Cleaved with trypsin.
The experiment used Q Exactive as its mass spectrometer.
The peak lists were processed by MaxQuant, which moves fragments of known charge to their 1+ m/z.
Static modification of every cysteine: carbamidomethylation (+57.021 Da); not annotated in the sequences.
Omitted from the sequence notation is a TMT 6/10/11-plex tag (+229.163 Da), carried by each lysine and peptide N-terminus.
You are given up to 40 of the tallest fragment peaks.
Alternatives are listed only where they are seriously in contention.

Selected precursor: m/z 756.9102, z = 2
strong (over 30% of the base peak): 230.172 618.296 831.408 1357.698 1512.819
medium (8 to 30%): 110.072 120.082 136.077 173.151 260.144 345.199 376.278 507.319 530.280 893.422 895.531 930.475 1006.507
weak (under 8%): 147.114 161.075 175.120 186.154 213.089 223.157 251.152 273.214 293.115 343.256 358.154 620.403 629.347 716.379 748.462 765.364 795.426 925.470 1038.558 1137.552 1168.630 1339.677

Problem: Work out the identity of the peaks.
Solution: 376.278 y1 | 507.319 y2 | 620.403 y3 | 748.462 y4 | 895.531 y5 | 1168.630 y8 | 345.199 b1 | 618.296 b4 | 765.364 b5 | 893.422 b6 | 1006.507 b7 | 1137.552 b8 | 1512.819 parent | 120.082 imm(F) | 230.172 intact tag

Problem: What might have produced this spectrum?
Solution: DTGDFQLMK
P(correct): 99%
Other contenders: none

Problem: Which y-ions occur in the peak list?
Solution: y1, y2, y3, y4, y5 and y8.